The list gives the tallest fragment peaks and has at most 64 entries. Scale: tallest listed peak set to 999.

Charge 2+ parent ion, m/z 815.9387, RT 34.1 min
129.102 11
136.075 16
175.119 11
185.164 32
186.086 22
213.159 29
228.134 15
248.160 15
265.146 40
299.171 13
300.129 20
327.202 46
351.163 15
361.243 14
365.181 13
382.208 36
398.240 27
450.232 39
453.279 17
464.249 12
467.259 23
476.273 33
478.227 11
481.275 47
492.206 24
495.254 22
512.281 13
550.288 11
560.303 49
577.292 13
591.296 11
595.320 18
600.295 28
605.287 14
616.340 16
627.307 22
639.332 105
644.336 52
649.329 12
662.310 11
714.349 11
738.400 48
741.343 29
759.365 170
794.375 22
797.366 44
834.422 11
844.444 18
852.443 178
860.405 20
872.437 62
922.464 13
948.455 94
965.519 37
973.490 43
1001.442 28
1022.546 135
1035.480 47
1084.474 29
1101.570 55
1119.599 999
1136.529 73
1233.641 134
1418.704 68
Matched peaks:
* 248.160 = y2
* 361.243 = y3
* 476.273 = y4
* 639.332 = y5
* 738.400 = y6
* 852.443 = y7
* 965.519 = y8
* 1022.546 = y9
* 1119.599 = y10
* 560.303 = y10^2+
* 1233.641 = y11
* 213.159 = b2
* 327.202 = b3
* 398.240 = b4
* 512.281 = b5
* 129.102 = y1-18
* 644.336 = y12-17^2+
* 495.254 = b5-17
* 649.329 = b7-17
* 185.164 = a2
* 186.086 = int(NA)
* 228.134 = int(LN)
* 299.171 = int(LNA)
* 300.129 = int(NAN)
* 382.208 = int(NPGI)
* 481.275 = int(PGINV)
* 492.206 = int(NVYD)
* 136.075 = Y immonium
Proposed peptide: VLNANPGINVYDITK
Probability: 99%
Modified residues: none
Formula: C73H119N19O23
Mass error: -6.0 ppm
Share of listed intensity explained: 65%
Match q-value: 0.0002
From protein: Carboxypeptidase (PPAR00522_LOCUS15731, A0A6U0XED1)
Observed mass: 1629.863 Da

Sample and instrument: The material is from Polytomella sp. SAG 198.80. Sample details: strain: SAG 198.80; material: cells; medium: HBP medium with butyrate (1 gC/L); time: exponential growth phase. Digestion was done with trypsin. The measurements were made on Q Exactive HF.